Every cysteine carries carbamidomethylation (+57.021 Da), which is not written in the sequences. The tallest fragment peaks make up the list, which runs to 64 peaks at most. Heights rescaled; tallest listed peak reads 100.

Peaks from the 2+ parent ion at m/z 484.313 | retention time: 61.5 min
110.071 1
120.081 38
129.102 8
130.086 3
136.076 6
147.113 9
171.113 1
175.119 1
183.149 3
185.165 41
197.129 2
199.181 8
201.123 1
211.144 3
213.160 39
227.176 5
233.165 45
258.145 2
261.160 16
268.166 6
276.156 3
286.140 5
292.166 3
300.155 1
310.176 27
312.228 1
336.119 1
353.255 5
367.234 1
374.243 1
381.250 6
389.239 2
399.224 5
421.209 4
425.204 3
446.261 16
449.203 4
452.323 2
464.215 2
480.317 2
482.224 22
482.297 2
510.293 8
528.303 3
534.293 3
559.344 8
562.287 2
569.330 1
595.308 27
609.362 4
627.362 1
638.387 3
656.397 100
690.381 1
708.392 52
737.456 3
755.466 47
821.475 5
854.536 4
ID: LVVPIGLEK (prob. 99%)
Elemental formula: C46H82N10O12; Calculated monoisotopic mass: 966.6114 Da; Bonds covered: 8 of 8; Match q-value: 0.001; Observed mass: 966.611 Da
Peak labels: 147.113 = y1, 276.156 = y2, 389.239 = y3, 446.261 = y4, 559.344 = y5, 656.397 = y6, 755.466 = y7, 854.536 = y8, 213.160 = b2, 312.228 = b3, 129.102 = y1-18, 130.086 = y1-17, 258.145 = y2-18, 638.387 = y6-18, 737.456 = y7-18, 185.165 = a2, 171.113 = internal IG, 183.149 = internal PI-28, 197.129 = internal VP, 211.144 = internal PI, 268.166 = internal PIG, 300.155 = internal GLE, 367.234 = internal VPIG, 381.250 = internal PIGL, 510.293 = internal PIGLE

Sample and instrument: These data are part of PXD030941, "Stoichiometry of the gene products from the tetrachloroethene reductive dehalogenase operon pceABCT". Cleaved with trypsin. These spectra were measured on Orbitrap Exploris 480.